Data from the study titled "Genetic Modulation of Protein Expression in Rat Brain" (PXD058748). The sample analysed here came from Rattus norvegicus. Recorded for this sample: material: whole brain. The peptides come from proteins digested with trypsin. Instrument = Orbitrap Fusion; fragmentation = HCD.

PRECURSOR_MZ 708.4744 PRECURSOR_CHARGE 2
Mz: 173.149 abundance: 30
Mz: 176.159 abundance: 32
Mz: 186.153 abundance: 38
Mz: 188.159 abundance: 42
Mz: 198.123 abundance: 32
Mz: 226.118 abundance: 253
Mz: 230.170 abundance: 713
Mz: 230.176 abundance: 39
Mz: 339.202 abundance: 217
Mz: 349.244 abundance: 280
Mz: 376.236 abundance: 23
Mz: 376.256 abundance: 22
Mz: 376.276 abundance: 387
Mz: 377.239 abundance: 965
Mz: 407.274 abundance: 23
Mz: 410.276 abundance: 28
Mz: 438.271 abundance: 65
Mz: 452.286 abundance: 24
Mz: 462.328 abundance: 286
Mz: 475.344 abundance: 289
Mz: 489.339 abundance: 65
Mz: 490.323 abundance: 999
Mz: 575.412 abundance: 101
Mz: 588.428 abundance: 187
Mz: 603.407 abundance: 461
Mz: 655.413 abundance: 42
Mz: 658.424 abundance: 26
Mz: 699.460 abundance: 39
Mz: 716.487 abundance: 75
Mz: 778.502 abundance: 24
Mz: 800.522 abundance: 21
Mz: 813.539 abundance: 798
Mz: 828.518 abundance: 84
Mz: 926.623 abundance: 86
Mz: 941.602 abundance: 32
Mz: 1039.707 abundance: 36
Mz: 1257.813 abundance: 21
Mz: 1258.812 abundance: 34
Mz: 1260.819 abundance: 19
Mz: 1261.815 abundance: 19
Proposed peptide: [TMT6plex]-FIIPQIVK[TMT6plex]
Est. probability: 99%
Modifications: a TMT 6/10/11-plex tag on the N-terminus and a TMT 6/10/11-plex tag on K8; Theoretical neutral mass: 1414.9318 Da; Matched intensity: 92%; Cleavages seen: 7 of 7; Species: Rattus norvegicus; Order taken from the database: none
Assigned peaks:
198.123,internal PQ-28
226.118,internal PQ
230.170,cleaved tag
339.202,internal IPQ
349.244,a1
376.276,y1
377.239,b1
407.274,y5^2
438.271,internal PQIV
452.286,internal IIPQ
462.328,a2
475.344,y2
490.323,b2
575.412,a3
588.428,y3
603.407,b3
716.487,y4
800.522,a5
813.539,y5
828.518,b5
926.623,y6
941.602,b6
1039.707,y7